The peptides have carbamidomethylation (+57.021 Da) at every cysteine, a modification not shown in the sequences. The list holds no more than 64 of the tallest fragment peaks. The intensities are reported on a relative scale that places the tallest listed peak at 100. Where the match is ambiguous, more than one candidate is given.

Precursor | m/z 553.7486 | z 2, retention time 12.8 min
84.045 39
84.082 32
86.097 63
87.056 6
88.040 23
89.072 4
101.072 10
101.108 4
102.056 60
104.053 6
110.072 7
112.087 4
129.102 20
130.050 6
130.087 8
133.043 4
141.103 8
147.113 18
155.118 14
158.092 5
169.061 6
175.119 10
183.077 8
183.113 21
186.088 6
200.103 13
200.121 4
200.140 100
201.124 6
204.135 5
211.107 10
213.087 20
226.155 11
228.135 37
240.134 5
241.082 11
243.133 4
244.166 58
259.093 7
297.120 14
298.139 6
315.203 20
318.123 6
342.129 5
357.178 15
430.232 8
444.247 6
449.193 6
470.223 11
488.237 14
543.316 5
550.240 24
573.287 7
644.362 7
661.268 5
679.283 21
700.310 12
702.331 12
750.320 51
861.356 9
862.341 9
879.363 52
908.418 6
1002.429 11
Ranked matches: {"NLEAETNCR": "99%"}
Mods: only the fixed ones; Error: +0.4 ppm; Share of listed intensity explained: 53%; Bond coverage: 6 of 8; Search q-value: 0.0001; Neutral mass: 1105.483 Da; Order not shown by the fragments: N1-L2, N7-C8
Peaks accounted for: {"84.045": "immonium E-H2O", "86.097": "immonium L/I", "87.056": "a1+", "102.056": "immonium E", "112.087": "immonium R-NH3", "133.043": "immonium C(cam)", "158.092": "y1-NH3+", "175.119": "y1+", "200.140": "a2+", "211.107": "b2-NH3+", "228.135": "b2+", "243.133": "int(LE)", "318.123": "y2-NH3+", "357.178": "b3+", "449.193": "y3+", "550.240": "y4+", "661.268": "y5-H2O+", "679.283": "y5+", "750.320": "y6+", "861.356": "y7-H2O+", "862.341": "y7-NH3+", "879.363": "y7+"}

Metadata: Proteins were cut into peptides with trypsin. Acquired with HCD fragmentation.